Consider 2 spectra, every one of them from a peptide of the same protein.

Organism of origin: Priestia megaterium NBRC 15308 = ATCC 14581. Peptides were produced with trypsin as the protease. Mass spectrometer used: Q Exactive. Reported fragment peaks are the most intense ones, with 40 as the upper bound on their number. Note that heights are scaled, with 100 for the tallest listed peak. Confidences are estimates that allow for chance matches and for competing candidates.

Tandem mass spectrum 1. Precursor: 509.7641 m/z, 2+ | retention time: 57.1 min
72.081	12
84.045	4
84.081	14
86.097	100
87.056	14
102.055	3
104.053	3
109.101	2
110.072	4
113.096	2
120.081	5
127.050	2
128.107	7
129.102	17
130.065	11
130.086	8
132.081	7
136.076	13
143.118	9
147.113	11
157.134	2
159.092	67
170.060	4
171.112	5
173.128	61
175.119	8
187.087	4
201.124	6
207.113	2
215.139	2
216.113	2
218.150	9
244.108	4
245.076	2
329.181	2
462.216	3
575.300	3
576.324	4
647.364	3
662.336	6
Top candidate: LGWSLDEAK (very strong)
Peak identities:
  147.113 y1 +K
  218.150 y2 +A
  462.216 y4 +DE
  575.300 y5 +L
  662.336 y6 +S
  171.112 b2 +LG
  129.102 y1-H2O
  130.086 y1-NH3
  201.124 y2-NH3
  329.181 y3-H2O
  143.118 a2
  216.113 GW-CO internal
  244.108 GW internal
  245.076 DE internal
  84.045 immonium E-H2O
  84.081 immonium K-NH3
  86.097 immonium L/I
  102.055 immonium E
  159.092 immonium W

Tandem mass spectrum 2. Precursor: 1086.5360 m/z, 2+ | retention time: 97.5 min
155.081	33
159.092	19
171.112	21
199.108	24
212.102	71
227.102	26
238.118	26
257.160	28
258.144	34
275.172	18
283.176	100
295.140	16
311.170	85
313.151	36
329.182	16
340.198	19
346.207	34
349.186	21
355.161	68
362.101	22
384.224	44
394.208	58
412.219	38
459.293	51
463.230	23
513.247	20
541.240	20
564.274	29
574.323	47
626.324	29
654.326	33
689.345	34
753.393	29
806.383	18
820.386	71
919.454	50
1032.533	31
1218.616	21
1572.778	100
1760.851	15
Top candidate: TPGGVSTPEQWLVMDDLAQK (very strong)
Peak identities:
  275.172 y2 +QK
  346.207 y3 +A
  459.293 y4 +L
  574.323 y5 +D
  689.345 y6 +D
  820.386 y7 +M
  919.454 y8 +V
  1032.533 y9 +L
  1218.616 y10 +W
  1572.778 y13 +PEQ
  1760.851 y15 +ST
  199.108 b2 +TP
  313.151 b4 +GG
  412.219 b5 +V
  257.160 y2-H2O
  258.144 y2-NH3
  329.182 y3-NH3
  238.118 b3-H2O
  295.140 b4-H2O
  394.208 b5-H2O
  171.112 a2
  384.224 a5
  155.081 PG internal
  212.102 PGG internal
  227.102 PE internal
  311.170 PGGV internal
  355.161 PEQ internal
  362.101 MDD internal
  541.240 PEQW internal
  654.326 PEQWL internal
  753.393 PEQWLV internal
  159.092 immonium W

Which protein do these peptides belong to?
Sulfite reductase [NADPH] hemoprotein beta-component (cysI, A0A0B6AFN7).

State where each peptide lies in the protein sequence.
TPGGVSTPEQWLVMDDLAQK (84-103), LGWSLDEAK (329-337).

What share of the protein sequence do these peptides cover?
In residues: 29 of 573, or 5%.